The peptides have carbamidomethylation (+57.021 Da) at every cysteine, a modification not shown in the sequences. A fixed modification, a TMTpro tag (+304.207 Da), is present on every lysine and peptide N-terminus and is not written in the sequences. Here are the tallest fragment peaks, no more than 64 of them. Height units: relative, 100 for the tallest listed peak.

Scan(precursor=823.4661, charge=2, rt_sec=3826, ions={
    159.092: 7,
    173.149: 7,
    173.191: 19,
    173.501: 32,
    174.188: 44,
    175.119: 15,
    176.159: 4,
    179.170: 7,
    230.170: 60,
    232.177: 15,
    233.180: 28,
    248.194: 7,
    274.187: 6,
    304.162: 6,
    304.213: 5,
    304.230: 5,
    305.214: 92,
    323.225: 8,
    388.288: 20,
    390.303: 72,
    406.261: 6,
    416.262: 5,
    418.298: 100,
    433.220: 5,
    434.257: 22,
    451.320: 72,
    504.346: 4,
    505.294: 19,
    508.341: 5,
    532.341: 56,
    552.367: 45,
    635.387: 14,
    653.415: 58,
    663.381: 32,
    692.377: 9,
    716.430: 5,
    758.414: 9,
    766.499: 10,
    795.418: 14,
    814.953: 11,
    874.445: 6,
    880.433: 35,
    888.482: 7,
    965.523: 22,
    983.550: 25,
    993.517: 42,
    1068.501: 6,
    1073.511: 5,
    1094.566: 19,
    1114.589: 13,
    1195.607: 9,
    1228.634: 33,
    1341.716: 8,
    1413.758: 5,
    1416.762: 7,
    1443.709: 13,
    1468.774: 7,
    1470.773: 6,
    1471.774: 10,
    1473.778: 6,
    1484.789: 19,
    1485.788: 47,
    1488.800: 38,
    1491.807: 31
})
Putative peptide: INMCGLTTK - near certain, 99%
Precursor mass error: -0.7 ppm
Explained intensity: 56%
Source protein: Aspartate aminotransferase, cytoplasmic (Got1, P13221)
Taxon: Rattus norvegicus
Observed mass: 1644.918 Da
Order taken from the database: C4-G5
Ion assignments: cleaved tag 305.214, a1 390.303, b1 418.298, y1 451.320, a2 504.346, b2 532.341, y2 552.367, a3 635.387, y3 653.415, b3 663.381, y4 766.499, precursor-NH3++ 814.953, b5 880.433, a6 965.523, y6 983.550, b6 993.517, b7 1094.566, y7 1114.589, b8 1195.607, y8 1228.634

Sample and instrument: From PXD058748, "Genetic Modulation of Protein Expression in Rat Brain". Taxon: Rattus norvegicus. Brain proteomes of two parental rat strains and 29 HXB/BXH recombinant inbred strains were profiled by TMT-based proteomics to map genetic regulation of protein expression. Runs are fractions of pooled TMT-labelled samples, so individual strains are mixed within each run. The sample: material: whole brain. Proteolytic enzyme: trypsin. Fragment spectra were generated by HCD and measured on Orbitrap Fusion.